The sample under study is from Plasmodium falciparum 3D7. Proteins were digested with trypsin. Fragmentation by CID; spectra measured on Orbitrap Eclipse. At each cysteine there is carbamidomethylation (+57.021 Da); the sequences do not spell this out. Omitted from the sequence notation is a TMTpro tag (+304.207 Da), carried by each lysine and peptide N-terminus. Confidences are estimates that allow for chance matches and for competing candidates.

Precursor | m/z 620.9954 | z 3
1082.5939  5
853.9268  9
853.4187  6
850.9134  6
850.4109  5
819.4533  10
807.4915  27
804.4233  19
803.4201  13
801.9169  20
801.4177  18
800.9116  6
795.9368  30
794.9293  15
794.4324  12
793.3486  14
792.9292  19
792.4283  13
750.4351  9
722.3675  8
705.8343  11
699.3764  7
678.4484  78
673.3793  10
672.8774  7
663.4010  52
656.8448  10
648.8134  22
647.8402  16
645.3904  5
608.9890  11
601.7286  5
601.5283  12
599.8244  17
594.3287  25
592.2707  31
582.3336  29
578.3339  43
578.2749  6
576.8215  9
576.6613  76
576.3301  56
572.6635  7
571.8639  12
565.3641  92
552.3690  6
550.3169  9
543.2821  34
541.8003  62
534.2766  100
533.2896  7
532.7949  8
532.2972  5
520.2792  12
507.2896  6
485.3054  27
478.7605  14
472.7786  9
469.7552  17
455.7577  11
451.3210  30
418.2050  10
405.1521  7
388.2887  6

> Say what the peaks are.
* 451.32 = y1
* 472.78 = y5 2+
* 478.76 = b7-H3PO4 2+
* 507.29 = y6-H3PO4 2+
* 543.28 = b8-H3PO4 2+
* 550.32 = b3
* 565.36 = y2
* 592.27 = b8 2+
* 599.82 = b9-H3PO4 2+
* 645.39 = b4-H2O
* 648.81 = b9 2+
* 656.84 = b10-H3PO4 2+
* 663.40 = b4
* 678.45 = y3
* 705.83 = b10 2+
* 750.44 = b5
* 807.49 = y4
* 819.45 = b6-H3PO4

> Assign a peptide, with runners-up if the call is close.
GSTLSS[+79.9663]HEINK 98%

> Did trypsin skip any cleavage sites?
Count: 0.